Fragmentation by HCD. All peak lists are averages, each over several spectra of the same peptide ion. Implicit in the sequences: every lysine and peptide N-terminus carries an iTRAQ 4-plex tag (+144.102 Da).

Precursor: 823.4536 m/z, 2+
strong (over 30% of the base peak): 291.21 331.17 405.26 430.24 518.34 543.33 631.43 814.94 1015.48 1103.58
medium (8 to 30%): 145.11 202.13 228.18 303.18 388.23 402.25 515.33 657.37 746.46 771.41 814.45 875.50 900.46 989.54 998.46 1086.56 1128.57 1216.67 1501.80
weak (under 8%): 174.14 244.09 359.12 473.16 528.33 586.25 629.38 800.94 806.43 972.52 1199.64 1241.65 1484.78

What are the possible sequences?
* GEVLNNEDILNK [very high]

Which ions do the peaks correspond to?
b3 (430.24), b2 (331.17), y1 (291.21), y2 (405.26), y3 (518.34), parent-NH3++ (814.94), b4 (543.33), y8 (1103.58), y4 (631.43), b8 (1015.48), cleaved tag (145.11), a3 (402.25), y9 (1216.67), b5 (657.37), y7 (989.54), y5 (746.46), a2 (303.18), b9 (1128.57), y8-NH3 (1086.56), y6 (875.50), parent-H2O++ (814.45), b7 (900.46), b6 (771.41), b8-NH3 (998.46), a4 (515.33), b1 (202.13), y2-NH3 (388.23), y9-NH3 (1199.64), b10 (1241.65), a1 (174.14), y7-NH3 (972.52), int(NNED) (473.16), int(NE) (244.09), int(NED) (359.12), a5 (629.38)

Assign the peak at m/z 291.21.
The signal at m/z 291.21 corresponds to y1, namely the last residue (K), charge 1+.

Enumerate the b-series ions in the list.
b1, b2, b3, b4, b5, b6, b7, b8, b9 and b10.